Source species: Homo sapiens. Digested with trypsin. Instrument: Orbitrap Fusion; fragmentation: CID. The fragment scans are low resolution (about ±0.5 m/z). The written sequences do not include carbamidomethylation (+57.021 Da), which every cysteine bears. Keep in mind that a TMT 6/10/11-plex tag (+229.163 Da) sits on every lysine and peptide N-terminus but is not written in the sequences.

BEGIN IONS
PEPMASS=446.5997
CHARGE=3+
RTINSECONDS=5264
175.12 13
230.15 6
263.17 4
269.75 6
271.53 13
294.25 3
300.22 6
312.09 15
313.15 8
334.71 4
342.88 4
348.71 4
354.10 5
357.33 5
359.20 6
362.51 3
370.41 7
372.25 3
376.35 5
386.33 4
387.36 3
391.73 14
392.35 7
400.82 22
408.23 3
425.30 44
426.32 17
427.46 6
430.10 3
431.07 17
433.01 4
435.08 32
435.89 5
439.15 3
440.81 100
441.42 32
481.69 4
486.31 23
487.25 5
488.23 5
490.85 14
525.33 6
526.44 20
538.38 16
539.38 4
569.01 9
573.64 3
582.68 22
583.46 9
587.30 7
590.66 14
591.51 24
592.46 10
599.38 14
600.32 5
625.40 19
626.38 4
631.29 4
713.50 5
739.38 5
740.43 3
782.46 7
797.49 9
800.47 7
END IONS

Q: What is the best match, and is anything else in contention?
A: AANLNSIIHR
Posterior probability: 0.99

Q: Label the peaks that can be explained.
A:
  440.81 precursor-H2O+++
  425.30 y3
  486.31 b3
  582.68 b9++
  400.82 b6++
  625.40 y5
  426.32 y3 isotope
  538.38 y4
  312.09 y2
  599.38 b4
  391.73 b6-H2O++
  175.12 y1
  800.47 b6
  370.41 y6++
  782.46 b6-H2O
  713.50 b5
  739.38 y6
  487.25 b3 isotope
  600.32 b4 isotope
  626.38 y5 isotope
  539.38 y4 isotope
  408.23 y3-NH3
  372.25 b2
  740.43 y6 isotope

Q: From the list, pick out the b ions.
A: b2, b3, b4, b5, b6 and b9.

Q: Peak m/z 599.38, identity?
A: m/z 599.38 = b4; the first 4 residues (AANL), charge 1+.

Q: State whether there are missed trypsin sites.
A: Missed sites: 0.

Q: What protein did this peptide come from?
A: Homeobox protein cut-like 1 (CUX1, P39880), residues 1481 to 1490.